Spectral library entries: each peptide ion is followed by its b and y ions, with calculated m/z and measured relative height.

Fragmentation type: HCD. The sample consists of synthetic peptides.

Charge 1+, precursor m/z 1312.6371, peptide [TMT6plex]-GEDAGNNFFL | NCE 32
	287.192   9 [b1]
	416.234   19 [b2]
	531.261   100 [b3]
	602.298   25 [b4]
	659.320   20 [b5]
	773.363   36 [b6]
	887.406   62 [b7]
	1034.474   43 [b8]
	1181.542   22 [b9]

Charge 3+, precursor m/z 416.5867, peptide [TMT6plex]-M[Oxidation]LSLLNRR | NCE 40
	166.114   4 [y2(2+)]
	175.119   100 [y1]
	223.135   4 [y3(2+)]
	279.677   9 [y4(2+)]
	331.220   3 [y2]
	336.219   46 [y5(2+)]
	377.206   22 [b1]
	379.735   27 [y6(2+)]
	436.277   31 [y7(2+)]
	445.263   12 [y3]
	490.290   8 [b2]
	558.347   10 [y4]
	577.322   8 [b3]
	671.431   3 [y5]
	690.406   1 [b4]
	758.463   7 [y6]
	871.547   9 [y7]

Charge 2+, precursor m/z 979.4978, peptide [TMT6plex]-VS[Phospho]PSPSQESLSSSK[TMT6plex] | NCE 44
	329.239   100 [b1]
	376.276   64 [y1]
	463.308   48 [y2]
	496.237   4 [b2]
	550.340   39 [y3]
	637.372   47 [y4]
	750.456   14 [y5]
	837.488   20 [y6]
	966.531   9 [y7]
	1181.621   4 [y9]
	1278.674   9 [y10]

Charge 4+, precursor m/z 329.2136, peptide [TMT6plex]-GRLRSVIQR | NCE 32
	175.119   71 [y1]
	208.634   3 [y3(2+)]
	222.150   18 [b2(2+)]
	238.164   23 [b4(3+)]
	267.175   24 [b5(3+)]
	278.692   7 [b3(2+)]
	300.198   11 [b6(3+)]
	303.178   100 [y2]
	337.892   12 [b7(3+)]
	356.743   4 [b4(2+)]
	379.735   5 [y6(2+)]
	380.579   18 [b8(3+)]
	400.259   6 [b5(2+)]
	416.262   68 [y3]
	436.277   22 [y7(2+)]
	443.293   6 [b2]
	449.793   14 [b6(2+)]
	515.330   23 [y4]
	556.377   5 [b3]
	602.362   23 [y5]

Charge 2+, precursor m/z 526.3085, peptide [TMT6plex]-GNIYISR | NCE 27
	175.119   100 [y1]
	262.151   10 [y2]
	287.192   8 [b1]
	375.235   3 [y3]
	401.235   10 [b2]
	514.319   34 [b3]
	538.298   8 [y4]
	651.382   4 [y5]
	677.382   42 [b4]
	765.425   3 [y6]
	790.466   35 [b5]
	877.498   27 [b6]

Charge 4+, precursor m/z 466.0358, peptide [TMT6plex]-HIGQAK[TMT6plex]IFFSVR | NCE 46
	175.119   26 [y1]
	184.118   9 [b1(2+)]
	240.660   3 [b2(2+)]
	269.171   6 [b3(2+)]
	274.187   4 [y2]
	333.200   10 [b4(2+)]
	361.219   9 [y3]
	365.234   3 [b6(3+)]
	367.229   100 [b1]
	368.719   1 [b5(2+)]
	480.313   11 [b2]
	508.288   14 [y4]
	537.335   20 [b3]
	547.348   4 [b6(2+)]
	563.353   2 [y7(2+)]
	598.871   3 [y8(2+)]
	655.356   15 [y5]
	665.393   5 [b4]
	691.411   2 [y10(2+)]
	736.430   2 [b5]
	768.440   5 [y6]

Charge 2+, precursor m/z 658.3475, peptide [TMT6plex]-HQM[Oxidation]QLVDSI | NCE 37
	132.102   3 [y1]
	219.134   8 [y2]
	367.229   11 [b1]
	385.694   100 [b4(2+)]
	442.237   20 [b5(2+)]
	491.771   1 [b6(2+)]
	495.288   9 [b2]
	549.284   3 [b7(2+)]
	642.323   10 [b3]
	770.382   10 [b4]
	883.466   5 [b5]
	982.534   2 [b6]

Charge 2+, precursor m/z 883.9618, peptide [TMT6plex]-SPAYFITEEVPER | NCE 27
	175.119   20 [y1]
	317.202   100 [b1]
	401.214   20 [y3]
	500.283   40 [y4]

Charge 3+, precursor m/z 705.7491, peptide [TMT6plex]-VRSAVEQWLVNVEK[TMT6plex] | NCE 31
	359.718   1 [y4(2+)]
	376.276   20 [y1]
	409.253   2 [y5(2+)]
	436.264   9 [b6(2+)]
	500.293   22 [b7(2+)]
	505.318   46 [y2]
	593.333   67 [b8(2+)]
	604.387   23 [y3]
	649.875   100 [b9(2+)]
	699.409   59 [b10(2+)]
	718.430   66 [y4]
	756.430   37 [b11(2+)]
	805.964   18 [b12(2+)]
	817.498   44 [y5]
	870.486   5 [b13(2+)]
	871.520   5 [b6]
	930.582   12 [y6]
	999.578   16 [b7]
	1116.661   3 [y7]
	1185.658   10 [b8]
	1244.720   2 [y8]
	1298.742   10 [b9]
	1397.810   5 [b10]

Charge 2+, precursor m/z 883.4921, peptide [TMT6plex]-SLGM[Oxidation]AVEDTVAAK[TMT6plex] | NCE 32
	317.202   50 [b1]
	376.276   83 [y1]
	430.286   50 [b2]
	447.313   67 [y2]
	487.308   33 [b3]
	518.350   83 [y3]
	617.418   33 [y4]
	634.343   17 [b4]
	705.380   17 [b5]
	718.466   100 [y5]
	804.449   33 [b6]
	833.493   50 [y6]
	962.536   50 [y7]
	1048.518   33 [b8]
	1061.604   33 [y8]
	1132.641   33 [y9]

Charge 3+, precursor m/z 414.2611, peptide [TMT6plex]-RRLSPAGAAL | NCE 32
	132.102   59 [y1]
	203.139   19 [y2]
	371.748   2 [b4(2+)]
	455.793   5 [b6(2+)]
	484.304   70 [b7(2+)]
	519.822   100 [b8(2+)]
	555.341   38 [b9(2+)]

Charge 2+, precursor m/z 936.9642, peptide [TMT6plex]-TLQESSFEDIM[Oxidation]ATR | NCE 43
	175.119   79 [y1]
	276.167   19 [y2]
	331.218   100 [b1]
	347.204   29 [y3]
	444.302   56 [b2]
	572.361   52 [b3]
	607.323   4 [y5]
	651.288   2 [y11(2+)]
	701.403   33 [b4]
	788.435   22 [b5]
	875.467   19 [b6]
	1022.536   8 [b7]
	1151.578   5 [b8]
	1266.605   15 [b9]

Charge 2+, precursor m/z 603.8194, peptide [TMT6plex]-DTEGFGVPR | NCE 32
	175.119   16 [y1]
	272.172   23 [y2]
	345.197   25 [b1]
	371.240   2 [y3]
	428.262   5 [y4]
	446.245   7 [b2]
	575.287   23 [b3]
	632.352   39 [y6]
	761.394   11 [y7]
	779.377   15 [b5]
	836.399   100 [b6]
	862.442   60 [y8]
	935.467   89 [b7]
	1032.520   9 [b8]